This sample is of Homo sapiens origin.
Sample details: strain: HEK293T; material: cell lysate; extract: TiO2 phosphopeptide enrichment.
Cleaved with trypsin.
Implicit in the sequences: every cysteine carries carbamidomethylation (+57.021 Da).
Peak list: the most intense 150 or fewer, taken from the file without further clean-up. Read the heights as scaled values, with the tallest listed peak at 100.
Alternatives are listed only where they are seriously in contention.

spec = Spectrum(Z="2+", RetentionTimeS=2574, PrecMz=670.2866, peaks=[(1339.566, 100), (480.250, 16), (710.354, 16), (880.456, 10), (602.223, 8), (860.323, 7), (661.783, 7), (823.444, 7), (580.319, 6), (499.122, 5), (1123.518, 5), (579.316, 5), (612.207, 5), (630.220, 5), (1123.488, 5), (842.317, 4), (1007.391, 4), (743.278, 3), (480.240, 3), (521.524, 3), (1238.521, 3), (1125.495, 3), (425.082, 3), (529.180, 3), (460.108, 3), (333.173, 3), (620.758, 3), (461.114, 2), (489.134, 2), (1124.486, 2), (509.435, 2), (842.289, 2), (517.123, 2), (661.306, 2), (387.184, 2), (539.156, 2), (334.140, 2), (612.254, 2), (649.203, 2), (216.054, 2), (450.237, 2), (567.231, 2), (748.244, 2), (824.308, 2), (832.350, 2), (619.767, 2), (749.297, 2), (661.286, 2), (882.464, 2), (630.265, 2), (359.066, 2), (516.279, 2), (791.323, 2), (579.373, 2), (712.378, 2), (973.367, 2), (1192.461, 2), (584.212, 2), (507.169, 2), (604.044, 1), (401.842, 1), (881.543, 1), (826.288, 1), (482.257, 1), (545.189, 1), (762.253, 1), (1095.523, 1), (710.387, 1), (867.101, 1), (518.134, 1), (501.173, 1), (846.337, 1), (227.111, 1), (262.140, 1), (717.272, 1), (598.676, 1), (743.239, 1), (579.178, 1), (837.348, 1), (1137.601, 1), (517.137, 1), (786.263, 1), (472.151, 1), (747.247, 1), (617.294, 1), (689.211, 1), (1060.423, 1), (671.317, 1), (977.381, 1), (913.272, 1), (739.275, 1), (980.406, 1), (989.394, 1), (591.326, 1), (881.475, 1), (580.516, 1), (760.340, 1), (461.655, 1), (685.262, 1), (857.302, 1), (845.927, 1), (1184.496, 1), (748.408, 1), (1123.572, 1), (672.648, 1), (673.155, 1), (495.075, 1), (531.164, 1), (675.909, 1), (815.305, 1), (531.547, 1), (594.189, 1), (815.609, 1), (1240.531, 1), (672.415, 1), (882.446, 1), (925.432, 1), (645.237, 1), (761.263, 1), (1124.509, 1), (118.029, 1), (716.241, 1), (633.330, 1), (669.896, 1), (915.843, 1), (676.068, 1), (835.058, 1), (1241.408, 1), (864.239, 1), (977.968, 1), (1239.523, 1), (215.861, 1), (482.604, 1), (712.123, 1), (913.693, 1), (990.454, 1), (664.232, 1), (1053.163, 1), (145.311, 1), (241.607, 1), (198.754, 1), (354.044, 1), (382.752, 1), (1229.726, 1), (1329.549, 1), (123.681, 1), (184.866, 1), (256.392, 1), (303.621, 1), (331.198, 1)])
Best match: TDY[Phospho]GLMVFADK - 99%
PTMs: phosphorylation on Y3
Theoretical neutral mass: 1338.5567 Da
Mass error: +1.4 ppm
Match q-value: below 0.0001
Measured neutral mass: 1338.559 Da
Residues the ladder does not order: D10-K11
Peak identities: 262.140: y2, 333.173: y3, 334.140: int(FAD), 460.108: b3, 480.250: y4, 499.122: b4-H2O, 517.137: b4, 579.316: y5, 602.223: a5, 612.207: b5-H2O, 619.767: y10 2+, 630.220: b5, 661.286: prec-H2O 2+, 661.783: prec-NH3 2+, 710.354: y6, 743.239: b6-H2O, 761.263: b6, 823.444: y7, 842.317: b7-H2O, 860.323: b7, 880.456: y8, 989.394: b8-H2O, 1007.391: b8, 1060.423: b9-H2O, 1123.488: y9, 1124.486: y9 iso1, 1125.495: y9 iso2, 1238.521: y10, 1239.523: y10 iso1, 1240.531: y10 iso2, 1339.566: prec